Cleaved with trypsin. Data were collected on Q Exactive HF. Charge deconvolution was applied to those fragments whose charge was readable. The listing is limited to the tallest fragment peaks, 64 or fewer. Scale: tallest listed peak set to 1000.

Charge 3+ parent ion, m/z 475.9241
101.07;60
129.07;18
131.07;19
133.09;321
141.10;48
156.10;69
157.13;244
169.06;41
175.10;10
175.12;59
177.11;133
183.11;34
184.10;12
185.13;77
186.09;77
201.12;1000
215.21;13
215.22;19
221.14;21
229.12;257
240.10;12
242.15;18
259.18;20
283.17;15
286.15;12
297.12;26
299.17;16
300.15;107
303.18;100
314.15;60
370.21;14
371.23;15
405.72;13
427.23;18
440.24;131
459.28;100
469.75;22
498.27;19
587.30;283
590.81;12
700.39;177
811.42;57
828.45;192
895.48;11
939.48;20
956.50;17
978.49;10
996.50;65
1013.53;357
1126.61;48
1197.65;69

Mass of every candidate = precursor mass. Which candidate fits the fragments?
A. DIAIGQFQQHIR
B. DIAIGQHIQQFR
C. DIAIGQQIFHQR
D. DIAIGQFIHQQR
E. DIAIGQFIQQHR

It's C: DIAIGQQIFHQR. b and y ions matched: 8 for A, 8 for B, 12 for C, 10 for D and 9 for E.

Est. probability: 99%
Fragment assignments: [(175.12, "y1"), (303.18, "y2"), (440.24, "y3"), (587.30, "y4"), (700.39, "y5"), (828.45, "y6"), (956.50, "y7"), (1013.53, "y8"), (1126.61, "y9"), (1197.65, "y10"), (229.12, "b2"), (300.15, "b3"), (286.15, "y2-NH3"), (811.42, "y6-NH3"), (939.48, "y7-NH3"), (996.50, "y8-NH3"), (590.81, "y10-NH3(2+)"), (201.12, "a2"), (157.13, "internal-IA-CO"), (185.13, "internal-IA"), (186.09, "internal-GQ"), (242.15, "internal-QI"), (299.17, "internal-IGQ"), (314.15, "internal-GQQ"), (370.21, "internal-QQI"), (427.23, "internal-IGQQ"), (101.07, "Q immonium")]